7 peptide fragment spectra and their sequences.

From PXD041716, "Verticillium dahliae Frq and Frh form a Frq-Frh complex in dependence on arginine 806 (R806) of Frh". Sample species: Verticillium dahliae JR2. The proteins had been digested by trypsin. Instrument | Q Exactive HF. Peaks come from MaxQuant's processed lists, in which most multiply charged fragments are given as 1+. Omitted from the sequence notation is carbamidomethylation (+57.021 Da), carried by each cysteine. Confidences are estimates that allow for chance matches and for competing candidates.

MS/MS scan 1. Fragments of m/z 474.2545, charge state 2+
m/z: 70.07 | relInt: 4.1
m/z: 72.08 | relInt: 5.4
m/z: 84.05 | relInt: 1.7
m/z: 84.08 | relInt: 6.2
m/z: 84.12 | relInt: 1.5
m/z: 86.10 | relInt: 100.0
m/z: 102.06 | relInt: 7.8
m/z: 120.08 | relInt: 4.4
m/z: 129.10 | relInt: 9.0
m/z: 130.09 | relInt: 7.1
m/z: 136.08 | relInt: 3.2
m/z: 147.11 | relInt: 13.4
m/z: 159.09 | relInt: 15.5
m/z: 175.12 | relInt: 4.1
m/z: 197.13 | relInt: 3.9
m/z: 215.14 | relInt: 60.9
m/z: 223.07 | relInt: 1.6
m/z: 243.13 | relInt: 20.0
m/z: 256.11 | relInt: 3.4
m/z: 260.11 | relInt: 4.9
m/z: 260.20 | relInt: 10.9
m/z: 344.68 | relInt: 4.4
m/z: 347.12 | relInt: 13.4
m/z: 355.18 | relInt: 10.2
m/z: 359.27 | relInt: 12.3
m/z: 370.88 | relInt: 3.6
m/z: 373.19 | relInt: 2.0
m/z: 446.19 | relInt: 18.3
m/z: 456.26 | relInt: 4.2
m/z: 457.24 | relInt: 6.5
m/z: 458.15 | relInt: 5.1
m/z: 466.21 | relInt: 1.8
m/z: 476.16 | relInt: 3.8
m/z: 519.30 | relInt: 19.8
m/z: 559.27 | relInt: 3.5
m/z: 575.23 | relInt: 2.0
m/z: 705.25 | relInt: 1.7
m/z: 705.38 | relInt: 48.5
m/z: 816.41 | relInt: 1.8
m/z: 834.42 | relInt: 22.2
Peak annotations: 147.11 y1; 260.20 y2; 359.27 y3; 519.30 y4; 705.38 y5; 834.42 y6; 243.13 b2; 129.10 y1-H2O; 130.09 y1-NH3; 344.68 y5-NH3 2+; 816.41 y6-H2O; 215.14 a2; 260.11 internal CV; 347.12 internal WC; 373.19 internal CVL; 446.19 internal WCV; 458.15 internal EWC-H2O; 476.16 internal EWC; 559.27 internal WCVL; 575.23 internal EWCV; 72.08 imm. V; 84.05 imm. E-H2O; 84.08 imm. K-NH3; 86.10 imm. L/I; 102.06 imm. E; 159.09 imm. W
Best hit: LEWCVLK (99%)

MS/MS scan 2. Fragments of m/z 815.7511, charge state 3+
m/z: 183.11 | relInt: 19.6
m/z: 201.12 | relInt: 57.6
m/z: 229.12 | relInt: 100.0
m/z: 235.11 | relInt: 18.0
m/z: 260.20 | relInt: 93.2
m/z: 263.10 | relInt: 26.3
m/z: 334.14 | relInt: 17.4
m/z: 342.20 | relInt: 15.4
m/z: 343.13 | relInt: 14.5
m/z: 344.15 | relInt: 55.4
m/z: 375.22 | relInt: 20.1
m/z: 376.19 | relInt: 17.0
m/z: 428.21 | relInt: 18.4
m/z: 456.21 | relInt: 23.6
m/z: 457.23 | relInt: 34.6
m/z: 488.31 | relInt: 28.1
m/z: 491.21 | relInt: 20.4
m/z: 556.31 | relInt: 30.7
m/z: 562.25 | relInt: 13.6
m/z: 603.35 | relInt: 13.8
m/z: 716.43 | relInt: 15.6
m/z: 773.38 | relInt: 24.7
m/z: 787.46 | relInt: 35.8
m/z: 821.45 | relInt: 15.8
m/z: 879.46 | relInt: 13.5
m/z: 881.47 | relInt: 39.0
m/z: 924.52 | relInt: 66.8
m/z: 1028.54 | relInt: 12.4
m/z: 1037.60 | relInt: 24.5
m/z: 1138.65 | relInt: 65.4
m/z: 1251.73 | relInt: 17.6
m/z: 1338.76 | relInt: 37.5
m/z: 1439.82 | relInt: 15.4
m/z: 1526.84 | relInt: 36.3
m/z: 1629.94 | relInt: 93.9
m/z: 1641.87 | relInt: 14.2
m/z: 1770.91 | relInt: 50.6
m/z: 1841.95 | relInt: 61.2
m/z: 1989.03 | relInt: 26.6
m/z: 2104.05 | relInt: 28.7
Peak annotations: 260.20 y2; 375.22 y3; 488.31 y4; 716.43 y6; 787.46 y7; 924.52 y8; 1037.60 y9; 1138.65 y10; 1251.73 y11; 1338.76 y12; 1439.82 y13; 1526.84 y14; 1641.87 y15; 821.45 y15 2+; 1770.91 y16; 1841.95 y17; 1989.03 y18; 2104.05 y19; 229.12 b2; 342.20 b3; 457.23 b4; 201.12 a2; 235.11 internal DF-CO; 263.10 internal DF; 334.14 internal DFA; 344.15 internal DLD; 376.19 internal LDF; 491.21 internal DLDF
Best hit: IDLDFAEDSTSITLHALDIDIK (99%)

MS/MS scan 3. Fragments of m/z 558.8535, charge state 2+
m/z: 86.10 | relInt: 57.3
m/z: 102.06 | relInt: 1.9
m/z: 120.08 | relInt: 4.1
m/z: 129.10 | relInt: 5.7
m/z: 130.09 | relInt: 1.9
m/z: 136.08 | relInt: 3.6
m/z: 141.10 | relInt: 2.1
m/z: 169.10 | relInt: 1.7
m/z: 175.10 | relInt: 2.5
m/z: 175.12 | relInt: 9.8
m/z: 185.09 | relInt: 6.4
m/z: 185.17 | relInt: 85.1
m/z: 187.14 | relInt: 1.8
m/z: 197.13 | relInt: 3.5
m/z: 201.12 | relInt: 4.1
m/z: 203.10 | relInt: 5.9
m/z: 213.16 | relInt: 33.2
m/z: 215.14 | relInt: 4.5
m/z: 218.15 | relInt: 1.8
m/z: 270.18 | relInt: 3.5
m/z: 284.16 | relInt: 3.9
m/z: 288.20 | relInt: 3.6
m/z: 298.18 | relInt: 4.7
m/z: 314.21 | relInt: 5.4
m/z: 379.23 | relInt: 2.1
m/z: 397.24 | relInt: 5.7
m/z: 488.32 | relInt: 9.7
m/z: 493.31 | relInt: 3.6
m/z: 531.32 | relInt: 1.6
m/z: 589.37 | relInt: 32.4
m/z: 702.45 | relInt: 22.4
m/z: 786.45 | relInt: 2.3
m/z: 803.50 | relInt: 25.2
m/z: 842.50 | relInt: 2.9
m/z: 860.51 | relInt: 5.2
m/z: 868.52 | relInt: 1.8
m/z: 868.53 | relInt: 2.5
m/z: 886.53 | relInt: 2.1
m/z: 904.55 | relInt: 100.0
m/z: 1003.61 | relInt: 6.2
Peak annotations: 175.12 y1; 288.20 y2; 488.32 y4; 589.37 y5; 702.45 y6; 803.50 y7; 904.55 y8; 1003.61 y9; 213.16 b2; 314.21 b3; 886.53 y8-H2O; 493.31 y9-H2O 2+; 397.24 b4-H2O; 185.17 a2; 185.09 internal TT-H2O; 187.14 internal TL-CO; 197.13 internal TL-H2O; 201.12 internal VT; 203.10 internal TT; 215.14 internal TL; 86.10 imm. L/I
Best hit: IVTTLTTVLR (99%)

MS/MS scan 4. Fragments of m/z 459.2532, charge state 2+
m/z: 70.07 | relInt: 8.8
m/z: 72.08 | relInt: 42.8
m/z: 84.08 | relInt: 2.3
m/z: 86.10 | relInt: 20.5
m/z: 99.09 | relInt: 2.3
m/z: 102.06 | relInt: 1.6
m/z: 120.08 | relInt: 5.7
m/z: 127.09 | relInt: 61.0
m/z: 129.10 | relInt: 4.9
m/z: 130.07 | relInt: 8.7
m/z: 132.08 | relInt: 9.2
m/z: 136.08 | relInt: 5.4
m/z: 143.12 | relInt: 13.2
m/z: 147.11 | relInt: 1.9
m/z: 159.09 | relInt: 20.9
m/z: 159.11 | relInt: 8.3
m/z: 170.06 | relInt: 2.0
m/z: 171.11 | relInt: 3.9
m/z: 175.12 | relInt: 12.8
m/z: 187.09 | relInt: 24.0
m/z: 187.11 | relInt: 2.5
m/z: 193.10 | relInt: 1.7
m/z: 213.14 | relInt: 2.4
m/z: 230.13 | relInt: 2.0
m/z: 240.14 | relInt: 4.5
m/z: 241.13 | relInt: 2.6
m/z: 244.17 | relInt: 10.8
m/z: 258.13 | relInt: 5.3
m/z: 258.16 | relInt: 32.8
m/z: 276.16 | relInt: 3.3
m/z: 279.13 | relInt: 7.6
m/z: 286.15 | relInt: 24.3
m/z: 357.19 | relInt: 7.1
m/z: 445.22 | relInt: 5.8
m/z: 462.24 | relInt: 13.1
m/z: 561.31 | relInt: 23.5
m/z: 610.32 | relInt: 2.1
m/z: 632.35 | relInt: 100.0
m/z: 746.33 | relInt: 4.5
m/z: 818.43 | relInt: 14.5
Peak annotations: 175.12 y1; 276.16 y2; 462.24 y3; 561.31 y4; 632.35 y5; 818.43 y6; 286.15 b2; 357.19 b3; 445.22 y3-NH3; 258.16 a2; 143.12 internal AV-CO; 171.11 internal AV; 72.08 imm. V; 159.09 imm. W
Best hit: VWAVWTR (99%)

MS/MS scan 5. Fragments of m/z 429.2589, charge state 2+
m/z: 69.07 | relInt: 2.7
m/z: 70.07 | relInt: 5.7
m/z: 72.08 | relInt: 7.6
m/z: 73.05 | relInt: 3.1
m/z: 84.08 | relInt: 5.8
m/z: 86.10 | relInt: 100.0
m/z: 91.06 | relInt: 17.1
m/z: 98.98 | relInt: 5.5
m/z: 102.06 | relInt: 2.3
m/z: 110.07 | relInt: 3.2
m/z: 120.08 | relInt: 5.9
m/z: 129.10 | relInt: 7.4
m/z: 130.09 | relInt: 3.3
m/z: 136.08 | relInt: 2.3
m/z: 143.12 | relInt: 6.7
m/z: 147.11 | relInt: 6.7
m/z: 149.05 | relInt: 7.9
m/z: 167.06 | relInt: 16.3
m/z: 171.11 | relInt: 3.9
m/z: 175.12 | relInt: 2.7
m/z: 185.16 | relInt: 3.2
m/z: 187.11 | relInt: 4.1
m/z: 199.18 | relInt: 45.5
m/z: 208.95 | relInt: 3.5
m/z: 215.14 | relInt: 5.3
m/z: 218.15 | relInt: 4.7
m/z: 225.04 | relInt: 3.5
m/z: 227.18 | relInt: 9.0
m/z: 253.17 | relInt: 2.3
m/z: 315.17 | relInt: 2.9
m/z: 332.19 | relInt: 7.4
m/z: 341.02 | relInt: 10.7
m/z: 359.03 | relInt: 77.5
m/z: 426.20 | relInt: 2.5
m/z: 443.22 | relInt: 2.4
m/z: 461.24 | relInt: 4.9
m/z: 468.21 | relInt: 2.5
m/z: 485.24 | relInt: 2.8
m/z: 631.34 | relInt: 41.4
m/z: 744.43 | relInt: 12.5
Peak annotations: 147.11 y1; 218.15 y2; 332.19 y3; 461.24 y4; 631.34 y6; 744.43 y7; 227.18 b2; 129.10 y1-H2O; 130.09 y1-NH3; 315.17 y3-NH3; 443.22 y4-H2O; 199.18 a2; 143.12 internal LG-CO; 171.11 internal LG; 84.08 imm. K-NH3; 86.10 imm. L/I; 102.06 imm. E
Best hit: ILGLENAK (99%)

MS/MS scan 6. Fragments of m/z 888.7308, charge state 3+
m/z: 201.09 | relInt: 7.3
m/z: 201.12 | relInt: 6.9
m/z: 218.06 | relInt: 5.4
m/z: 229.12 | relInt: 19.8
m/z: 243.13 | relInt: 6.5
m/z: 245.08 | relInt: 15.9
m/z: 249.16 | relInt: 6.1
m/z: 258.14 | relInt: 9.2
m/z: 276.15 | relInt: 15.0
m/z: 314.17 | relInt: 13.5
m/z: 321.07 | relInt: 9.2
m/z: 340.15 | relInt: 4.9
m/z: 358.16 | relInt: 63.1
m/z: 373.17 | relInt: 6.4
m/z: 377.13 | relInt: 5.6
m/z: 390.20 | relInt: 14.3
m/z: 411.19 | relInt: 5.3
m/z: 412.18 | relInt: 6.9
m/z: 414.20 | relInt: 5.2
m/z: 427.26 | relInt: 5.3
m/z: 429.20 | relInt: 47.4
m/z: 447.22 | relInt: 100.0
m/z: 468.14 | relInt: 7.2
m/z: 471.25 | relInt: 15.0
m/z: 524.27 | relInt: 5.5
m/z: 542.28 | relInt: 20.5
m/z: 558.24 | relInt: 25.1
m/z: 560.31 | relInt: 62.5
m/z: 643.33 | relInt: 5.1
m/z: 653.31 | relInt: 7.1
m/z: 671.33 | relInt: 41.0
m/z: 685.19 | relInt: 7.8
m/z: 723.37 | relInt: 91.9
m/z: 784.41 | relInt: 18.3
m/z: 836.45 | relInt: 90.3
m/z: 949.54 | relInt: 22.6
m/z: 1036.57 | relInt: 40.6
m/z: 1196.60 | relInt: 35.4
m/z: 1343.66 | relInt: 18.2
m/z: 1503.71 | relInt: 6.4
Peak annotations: 276.15 y2; 390.20 y3; 447.22 y4; 560.31 y5; 723.37 y6; 836.45 y7; 949.54 y8; 1036.57 y9; 1196.60 y10; 1343.66 y11; 229.12 b2; 358.16 b3; 471.25 b4; 542.28 b5; 671.33 b6; 784.41 b7; 258.14 y2-H2O; 373.17 y3-NH3; 340.15 b3-H2O; 524.27 b5-H2O; 653.31 b6-H2O; 201.12 a2; 643.33 a6; 201.09 internal AE; 218.06 internal GC; 243.13 internal EL; 245.08 internal DE; 314.17 internal ELA; 321.07 internal CC; 414.20 internal IGNE; 427.26 internal LAEL; 429.20 internal DELA; 468.14 internal CCF
Best hit: IDELAELGCCCFCSILYIGNEK (99%)

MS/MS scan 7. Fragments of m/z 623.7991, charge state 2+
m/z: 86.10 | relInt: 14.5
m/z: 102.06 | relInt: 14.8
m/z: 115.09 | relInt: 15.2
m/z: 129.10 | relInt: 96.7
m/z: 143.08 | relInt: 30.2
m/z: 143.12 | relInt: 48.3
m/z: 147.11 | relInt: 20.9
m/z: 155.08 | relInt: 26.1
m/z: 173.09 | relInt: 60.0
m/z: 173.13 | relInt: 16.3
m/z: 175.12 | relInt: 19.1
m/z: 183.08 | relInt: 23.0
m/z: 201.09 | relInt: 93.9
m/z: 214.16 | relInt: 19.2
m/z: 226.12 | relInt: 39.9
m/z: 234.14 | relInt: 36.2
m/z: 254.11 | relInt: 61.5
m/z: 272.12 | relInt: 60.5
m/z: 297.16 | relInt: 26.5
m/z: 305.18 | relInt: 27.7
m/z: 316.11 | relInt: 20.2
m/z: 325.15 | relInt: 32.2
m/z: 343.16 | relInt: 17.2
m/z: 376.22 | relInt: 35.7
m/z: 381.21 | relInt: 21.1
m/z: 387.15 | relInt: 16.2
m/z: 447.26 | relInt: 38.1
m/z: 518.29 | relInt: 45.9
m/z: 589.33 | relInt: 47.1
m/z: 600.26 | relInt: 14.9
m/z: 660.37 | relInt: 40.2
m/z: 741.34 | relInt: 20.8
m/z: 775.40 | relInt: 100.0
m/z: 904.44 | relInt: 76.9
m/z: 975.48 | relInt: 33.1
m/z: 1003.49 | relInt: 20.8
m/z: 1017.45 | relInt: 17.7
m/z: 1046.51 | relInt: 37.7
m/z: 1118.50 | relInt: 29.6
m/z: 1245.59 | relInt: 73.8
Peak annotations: 147.11 y1; 234.14 y2; 305.18 y3; 376.22 y4; 447.26 y5; 518.29 y6; 589.33 y7; 660.37 y8; 775.40 y9; 904.44 y10; 975.48 y11; 1046.51 y12; 201.09 b2; 272.12 b3; 343.16 b4; 129.10 y1-H2O; 183.08 b2-H2O; 254.11 b3-H2O; 325.15 b4-H2O; 102.06 a1; 173.09 a2; 115.09 internal AA-CO; 143.08 internal AA; 316.11 internal AED; 387.15 internal AAED
Best hit: EAAAEDAAAAAASK (99%)